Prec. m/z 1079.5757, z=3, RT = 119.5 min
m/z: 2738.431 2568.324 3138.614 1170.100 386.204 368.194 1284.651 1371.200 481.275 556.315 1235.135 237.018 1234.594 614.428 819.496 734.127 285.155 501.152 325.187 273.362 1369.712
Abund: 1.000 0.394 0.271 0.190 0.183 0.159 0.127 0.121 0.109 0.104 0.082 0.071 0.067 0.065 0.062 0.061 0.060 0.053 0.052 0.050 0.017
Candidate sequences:
1. (+43.01)-LQTLGLTQGTVVTISAEGEDEQKAVEHLVK (40%)
Interpreted peaks: [(1170.100, "y22++"), (2568.324, "y24"), (1284.651, "y24++"), (2738.431, "y26"), (1369.712, "y26++"), (285.155, "b2"), (386.204, "b3"), (556.315, "b5"), (1371.200, "b26++"), (368.194, "b3-H2O"), (481.275, "b4-H2O")]

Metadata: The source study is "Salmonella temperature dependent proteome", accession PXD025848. Sample species: Salmonella enterica subsp. enterica serovar Typhimurium str. 14028S. The sample: strain: 14028s (NCTC 12023); genotype: wild type; material: whole cell lysate; treatment: growth temperature 20 °C; medium: LB medium. Peptides were produced with trypsin as the protease. Data were collected on Q Exactive.